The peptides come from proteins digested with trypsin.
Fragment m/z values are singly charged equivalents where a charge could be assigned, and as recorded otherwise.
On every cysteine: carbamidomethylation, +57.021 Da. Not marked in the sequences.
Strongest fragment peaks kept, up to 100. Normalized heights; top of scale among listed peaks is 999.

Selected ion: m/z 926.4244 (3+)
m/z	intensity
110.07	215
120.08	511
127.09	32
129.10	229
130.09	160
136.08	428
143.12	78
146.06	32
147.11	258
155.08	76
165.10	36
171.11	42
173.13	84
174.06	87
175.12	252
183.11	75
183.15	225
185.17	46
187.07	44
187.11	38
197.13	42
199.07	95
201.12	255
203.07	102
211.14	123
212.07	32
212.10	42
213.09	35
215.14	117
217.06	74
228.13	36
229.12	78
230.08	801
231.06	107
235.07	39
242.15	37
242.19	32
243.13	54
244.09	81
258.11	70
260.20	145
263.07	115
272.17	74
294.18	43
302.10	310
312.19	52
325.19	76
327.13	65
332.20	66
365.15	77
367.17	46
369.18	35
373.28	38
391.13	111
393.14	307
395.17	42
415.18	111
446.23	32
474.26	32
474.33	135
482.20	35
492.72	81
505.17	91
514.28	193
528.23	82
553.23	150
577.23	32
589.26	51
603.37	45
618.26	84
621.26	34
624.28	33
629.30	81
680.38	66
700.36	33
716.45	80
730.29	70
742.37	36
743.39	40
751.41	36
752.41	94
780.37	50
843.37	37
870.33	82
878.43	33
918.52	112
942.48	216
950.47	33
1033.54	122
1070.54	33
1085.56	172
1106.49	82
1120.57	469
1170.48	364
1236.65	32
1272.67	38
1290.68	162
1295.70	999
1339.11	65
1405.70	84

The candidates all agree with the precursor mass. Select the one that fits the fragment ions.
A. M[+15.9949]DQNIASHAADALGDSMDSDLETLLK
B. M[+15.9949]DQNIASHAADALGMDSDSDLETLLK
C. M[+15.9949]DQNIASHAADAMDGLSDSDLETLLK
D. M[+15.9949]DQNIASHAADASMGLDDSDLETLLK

Answer C: M[+15.9949]DQNIASHAADAMDGLSDSDLETLLK.

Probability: 99%
What each peak is: 110.07 imm. H; 129.10 y1-H2O; 130.09 y1-NH3; 147.11 y1; 199.07 b2-CH4SO; 235.07 a2; 242.19 y2-H2O; 258.11 int. AAD; 260.20 y2; 263.07 b2; 327.13 b3-CH4SO; 367.17 int. ASHA; 373.28 y3; 391.13 b3; 395.17 int. HAAD; 474.33 y4; 492.72 b9 2+; 505.17 b4; 528.23 b10 2+; 577.23 b11-NH3 2+; 603.37 y5; 618.26 b5; 621.26 b12 2+; 716.45 y6; 918.52 y8; 1033.54 y9; 1106.49 b11-CH4SO; 1120.57 y10; 1170.48 b11; 1272.67 y12-H2O; 1290.68 y12; 1405.70 y13